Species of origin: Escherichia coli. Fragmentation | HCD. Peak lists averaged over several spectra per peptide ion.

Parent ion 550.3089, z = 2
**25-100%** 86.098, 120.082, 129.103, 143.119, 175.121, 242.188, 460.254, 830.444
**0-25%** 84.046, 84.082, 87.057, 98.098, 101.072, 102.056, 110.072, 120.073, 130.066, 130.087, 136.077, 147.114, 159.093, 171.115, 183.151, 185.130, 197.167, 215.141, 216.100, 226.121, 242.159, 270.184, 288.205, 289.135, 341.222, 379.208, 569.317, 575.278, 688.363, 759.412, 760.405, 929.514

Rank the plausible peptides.
(cam)-LVAAIDGIDR
Chance of being right: 0.99

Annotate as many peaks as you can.
immonium L/I 86.098
a1 143.119
b1 171.115
y1 175.121
internal-AI 185.130
a2 242.188
b2 270.184
b3 341.222
y4 460.254
y5 575.278
y6 688.363
y7 759.412
y7 iso1 760.405
y8 830.444
y9 929.514